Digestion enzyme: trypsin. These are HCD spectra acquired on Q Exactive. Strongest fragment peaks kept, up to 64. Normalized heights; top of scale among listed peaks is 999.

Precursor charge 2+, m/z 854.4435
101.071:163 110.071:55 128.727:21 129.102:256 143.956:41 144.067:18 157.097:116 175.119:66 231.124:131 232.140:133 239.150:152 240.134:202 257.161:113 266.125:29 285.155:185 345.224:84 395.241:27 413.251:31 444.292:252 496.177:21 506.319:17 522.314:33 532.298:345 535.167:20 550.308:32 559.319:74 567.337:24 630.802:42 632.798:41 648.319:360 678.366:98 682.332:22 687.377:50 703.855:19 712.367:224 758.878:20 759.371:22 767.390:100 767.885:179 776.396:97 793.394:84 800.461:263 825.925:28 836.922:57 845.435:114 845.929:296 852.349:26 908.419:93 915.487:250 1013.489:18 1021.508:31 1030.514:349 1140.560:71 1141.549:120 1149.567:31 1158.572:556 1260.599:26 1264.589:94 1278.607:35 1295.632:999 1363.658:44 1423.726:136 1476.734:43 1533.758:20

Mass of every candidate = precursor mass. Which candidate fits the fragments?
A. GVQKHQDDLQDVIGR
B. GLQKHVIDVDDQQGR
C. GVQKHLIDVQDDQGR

Candidate A. The matched b and y ions number 32 for A, 6 for B and 16 for C.

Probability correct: 99%
Matched peaks:
1295.632 y11
1158.572 y10
648.319 y11^2
1030.514 y9
532.298 b5-H2O
845.929 parent-NH3^2
800.461 y7
129.102 a2
444.292 y4
915.487 y8
712.367 y12^2
285.155 b3
767.885 y13-NH3^2
101.071 immonium Q
1423.726 y12
232.140 y2
1141.549 y10-NH3
157.097 b2
845.435 parent-H2O^2
257.161 a3
767.390 b14^2
678.366 b6
776.396 y13^2
1264.589 b11
908.419 b8
345.224 y3
793.394 b7
559.319 y5
1140.560 y10-H2O
175.119 y1
110.071 immonium H
687.377 y6
1363.658 b12
1476.734 b13
632.798 b11^2
1278.607 y11-NH3
522.314 a5
550.308 b5
413.251 b4
1149.567 b10
1021.508 b9
266.125 int. HQ
825.925 y14^2
395.241 b4-H2O
682.332 b12^2
496.177 int. HQDD
1533.758 b14
758.878 b14-NH3^2
703.855 y12-NH3^2
1013.489 y9-NH3